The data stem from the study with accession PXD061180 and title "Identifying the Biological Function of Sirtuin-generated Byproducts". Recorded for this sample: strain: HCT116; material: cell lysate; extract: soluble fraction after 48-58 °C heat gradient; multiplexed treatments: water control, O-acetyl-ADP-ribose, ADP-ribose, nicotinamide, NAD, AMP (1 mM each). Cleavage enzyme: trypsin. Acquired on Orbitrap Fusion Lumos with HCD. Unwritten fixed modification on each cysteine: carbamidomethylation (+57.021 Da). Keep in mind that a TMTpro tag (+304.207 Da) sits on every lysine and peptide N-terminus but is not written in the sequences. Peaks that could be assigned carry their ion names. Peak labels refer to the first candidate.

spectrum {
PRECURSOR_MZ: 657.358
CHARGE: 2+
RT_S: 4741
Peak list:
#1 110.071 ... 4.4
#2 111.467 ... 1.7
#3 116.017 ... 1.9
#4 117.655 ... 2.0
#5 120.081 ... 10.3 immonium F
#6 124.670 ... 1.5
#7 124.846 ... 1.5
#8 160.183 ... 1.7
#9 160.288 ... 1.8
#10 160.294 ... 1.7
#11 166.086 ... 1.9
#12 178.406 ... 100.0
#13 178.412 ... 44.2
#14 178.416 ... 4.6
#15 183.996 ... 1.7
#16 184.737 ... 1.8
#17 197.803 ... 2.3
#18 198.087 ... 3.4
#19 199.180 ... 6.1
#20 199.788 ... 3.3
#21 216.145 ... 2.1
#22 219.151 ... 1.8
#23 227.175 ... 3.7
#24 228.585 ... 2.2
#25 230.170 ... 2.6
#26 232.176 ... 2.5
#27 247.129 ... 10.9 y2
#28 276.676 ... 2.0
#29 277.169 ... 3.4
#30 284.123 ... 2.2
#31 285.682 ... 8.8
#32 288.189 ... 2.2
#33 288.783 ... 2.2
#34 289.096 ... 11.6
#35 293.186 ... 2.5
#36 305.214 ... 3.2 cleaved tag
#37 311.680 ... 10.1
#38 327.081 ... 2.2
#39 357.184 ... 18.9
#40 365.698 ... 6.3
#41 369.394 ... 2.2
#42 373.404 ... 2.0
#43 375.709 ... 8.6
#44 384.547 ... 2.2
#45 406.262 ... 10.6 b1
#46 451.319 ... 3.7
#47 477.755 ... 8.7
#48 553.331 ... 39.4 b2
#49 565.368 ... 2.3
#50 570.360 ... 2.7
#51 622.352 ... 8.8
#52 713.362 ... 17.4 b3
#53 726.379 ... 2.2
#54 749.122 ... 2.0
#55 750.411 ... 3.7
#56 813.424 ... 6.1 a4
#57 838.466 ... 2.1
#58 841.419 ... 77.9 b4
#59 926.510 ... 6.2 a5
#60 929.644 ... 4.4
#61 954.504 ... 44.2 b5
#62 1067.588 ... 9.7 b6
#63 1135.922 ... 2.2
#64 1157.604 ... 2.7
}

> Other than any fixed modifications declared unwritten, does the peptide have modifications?
Negative.

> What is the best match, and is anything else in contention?
TFCQLILD
Certainty: almost certain, 99%

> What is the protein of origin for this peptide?
Elongation factor 2 (EEF2, P13639), residues 288 to 295.

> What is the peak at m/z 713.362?
The ion at m/z 713.362 is b3, corresponding to the first 3 residues (TFC), charge 1+.

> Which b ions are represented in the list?
b1, b2, b3, b4, b5 and b6.

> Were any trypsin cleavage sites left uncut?
There are none.